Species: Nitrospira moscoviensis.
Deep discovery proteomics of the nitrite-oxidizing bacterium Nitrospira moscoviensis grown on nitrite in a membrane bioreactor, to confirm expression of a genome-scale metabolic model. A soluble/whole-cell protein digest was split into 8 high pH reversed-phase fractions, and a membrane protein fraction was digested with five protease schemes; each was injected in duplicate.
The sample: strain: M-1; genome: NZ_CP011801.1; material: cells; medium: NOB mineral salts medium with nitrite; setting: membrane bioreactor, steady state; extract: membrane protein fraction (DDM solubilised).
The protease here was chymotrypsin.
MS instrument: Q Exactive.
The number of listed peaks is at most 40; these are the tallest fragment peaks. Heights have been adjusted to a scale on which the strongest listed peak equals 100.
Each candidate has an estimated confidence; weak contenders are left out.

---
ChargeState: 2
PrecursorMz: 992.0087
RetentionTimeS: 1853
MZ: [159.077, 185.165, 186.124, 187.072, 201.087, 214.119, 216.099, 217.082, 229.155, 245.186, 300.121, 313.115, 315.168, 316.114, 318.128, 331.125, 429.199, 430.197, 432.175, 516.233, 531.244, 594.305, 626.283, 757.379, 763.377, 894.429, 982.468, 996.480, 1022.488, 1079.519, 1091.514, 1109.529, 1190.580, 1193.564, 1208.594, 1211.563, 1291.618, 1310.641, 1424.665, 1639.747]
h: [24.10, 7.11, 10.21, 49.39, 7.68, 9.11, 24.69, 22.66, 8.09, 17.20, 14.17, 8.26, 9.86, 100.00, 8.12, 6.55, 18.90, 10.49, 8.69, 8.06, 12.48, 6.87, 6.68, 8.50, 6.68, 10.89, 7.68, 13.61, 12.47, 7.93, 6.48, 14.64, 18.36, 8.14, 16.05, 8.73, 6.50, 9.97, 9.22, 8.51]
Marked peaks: 245.19 y2 +IL, 187.07 b2 +DA, 316.11 b3 +E, 429.20 b4 +I, 516.23 b5 +S, 757.38 b7 +QI, 894.43 b8 +H, 1022.49 b9 +Q, 1109.53 b10 +S, 1208.59 b11 +V, 1424.67 b13 +TD, 1639.75 b15 +TN, 626.28 b6-H2O, 1091.51 b10-H2O, 1190.58 b11-H2O, 1291.62 b12-H2O, 159.08 a2, 186.12 int. NV-CO, 201.09 int. AE, 214.12 int. NV, 216.10 int. SQ, 217.08 int. TD, 300.12 int. TDT-H2O, 313.12 int. DTN-H2O, 315.17 int. QSV, 318.13 int. TDT, 331.13 int. DTN, 430.20 int. DTNV, 432.18 int. TDTN
Rank 1: DAEISQIHQSVTDTNVIL, very high
PTMs: none
Elemental formula: C84H139N23O32
Mass error: +3.6 ppm
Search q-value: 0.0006
Measured neutral mass: 1982.003 Da
Residues the ladder does not order: D1-A2, Q6-I7, T12-D13, T14-N15